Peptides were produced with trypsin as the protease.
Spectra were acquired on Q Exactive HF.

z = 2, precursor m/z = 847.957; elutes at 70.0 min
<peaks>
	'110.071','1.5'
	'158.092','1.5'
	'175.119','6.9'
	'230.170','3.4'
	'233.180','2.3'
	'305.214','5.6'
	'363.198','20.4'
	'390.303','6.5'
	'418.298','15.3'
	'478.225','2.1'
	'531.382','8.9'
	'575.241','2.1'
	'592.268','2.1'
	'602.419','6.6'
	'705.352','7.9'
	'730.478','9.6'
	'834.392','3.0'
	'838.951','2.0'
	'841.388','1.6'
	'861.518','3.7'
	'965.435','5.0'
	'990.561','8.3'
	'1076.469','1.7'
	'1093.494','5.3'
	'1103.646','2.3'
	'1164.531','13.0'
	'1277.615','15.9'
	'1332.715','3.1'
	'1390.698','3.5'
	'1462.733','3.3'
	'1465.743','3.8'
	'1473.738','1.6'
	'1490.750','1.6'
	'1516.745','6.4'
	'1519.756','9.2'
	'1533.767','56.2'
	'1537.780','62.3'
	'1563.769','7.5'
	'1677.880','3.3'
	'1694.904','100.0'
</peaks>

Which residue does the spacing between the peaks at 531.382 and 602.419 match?
The separation is 71.037, consistent with alanine (A) at residue mass 71.037.

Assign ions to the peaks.
175.12 is y1 +R, 363.20 is y3 +ST, 478.23 is y4 +D, 592.27 is y5 +N, 705.35 is y6 +I, 834.39 is y7 +E, 965.44 is y8 +M, 1093.49 is y9 +Q, 1164.53 is y10 +A, 1277.62 is y11 +L, 418.30 is b1 +[TMTpro]-L, 531.38 is b2 +L, 602.42 is b3 +A, 730.48 is b4 +Q, 861.52 is b5 +M, 990.56 is b6 +E, 1103.65 is b7 +I, 1332.72 is b9 +ND, 158.09 is y1-NH3, 575.24 is y5-NH3, 1076.47 is y9-NH3, 390.30 is a1, 838.95 is parent-H2O++, 1694.90 is parent, 305.21 is intact tag

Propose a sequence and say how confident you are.
[TMTpro]-LLAQMEINDSTR, very strong, 99%

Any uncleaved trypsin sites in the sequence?
No site was missed.